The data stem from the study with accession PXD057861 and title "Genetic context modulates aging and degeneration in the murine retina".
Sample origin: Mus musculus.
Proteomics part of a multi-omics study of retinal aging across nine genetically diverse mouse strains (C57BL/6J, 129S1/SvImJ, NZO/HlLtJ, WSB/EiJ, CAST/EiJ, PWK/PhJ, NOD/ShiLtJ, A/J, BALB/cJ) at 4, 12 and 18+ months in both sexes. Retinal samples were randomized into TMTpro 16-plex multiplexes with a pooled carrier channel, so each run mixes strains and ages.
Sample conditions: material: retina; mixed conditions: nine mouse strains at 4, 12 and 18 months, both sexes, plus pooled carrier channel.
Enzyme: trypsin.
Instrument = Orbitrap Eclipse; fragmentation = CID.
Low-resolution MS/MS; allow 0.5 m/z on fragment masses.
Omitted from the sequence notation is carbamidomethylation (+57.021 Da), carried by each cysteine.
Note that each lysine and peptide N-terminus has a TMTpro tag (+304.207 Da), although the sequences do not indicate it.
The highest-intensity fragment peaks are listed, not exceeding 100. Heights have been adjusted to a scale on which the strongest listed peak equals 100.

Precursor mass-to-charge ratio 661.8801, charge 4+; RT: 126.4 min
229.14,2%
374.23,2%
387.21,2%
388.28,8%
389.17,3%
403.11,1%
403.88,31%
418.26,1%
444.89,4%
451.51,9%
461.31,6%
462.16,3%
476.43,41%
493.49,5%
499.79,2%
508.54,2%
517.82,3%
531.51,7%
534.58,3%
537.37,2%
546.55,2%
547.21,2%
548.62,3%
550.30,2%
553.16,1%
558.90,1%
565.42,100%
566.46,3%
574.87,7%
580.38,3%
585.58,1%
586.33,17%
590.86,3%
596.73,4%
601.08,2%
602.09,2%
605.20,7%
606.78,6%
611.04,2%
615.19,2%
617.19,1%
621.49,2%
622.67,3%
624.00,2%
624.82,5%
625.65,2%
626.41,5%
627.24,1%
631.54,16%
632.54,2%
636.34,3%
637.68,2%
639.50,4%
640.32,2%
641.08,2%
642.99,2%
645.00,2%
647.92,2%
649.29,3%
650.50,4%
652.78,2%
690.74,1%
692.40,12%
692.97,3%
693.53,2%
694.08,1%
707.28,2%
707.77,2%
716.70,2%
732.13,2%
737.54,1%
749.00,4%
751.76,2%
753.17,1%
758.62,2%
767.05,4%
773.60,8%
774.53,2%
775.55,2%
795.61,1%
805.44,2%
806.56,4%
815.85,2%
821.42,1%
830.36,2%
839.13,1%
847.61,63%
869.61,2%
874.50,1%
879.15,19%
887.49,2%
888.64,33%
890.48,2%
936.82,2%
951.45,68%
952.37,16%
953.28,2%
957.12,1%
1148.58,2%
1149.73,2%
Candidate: LLEIDPYLKPFAADFQR, 0.99
Calculated mass: 2643.4922 Da | Precursor error: -0.3 ppm | Intensity explained: 63% | Backbone bonds with an ion: 8 of 16 | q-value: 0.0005 | Order not fixed by the main ion series: L1-L2, E3-I4, P6-Y7, P10-A12, D14-R17
What each peak is: 476.43 is y8^2+ | 531.51 is b2 | 565.42 is y4 | 566.46 is y4 M+1 | 586.33 is y12^3+ | 631.54 is b8^2+ | 636.34 is y5 | 692.40 is y9^2+ | 749.00 is y10^2+ | 773.60 is b4 | 774.53 is b4 M+1 | 847.61 is b9^2+ | 879.15 is y12^2+ | 888.64 is b5 | 936.82 is y13^2+ | 951.45 is y8 | 952.37 is y8 M+1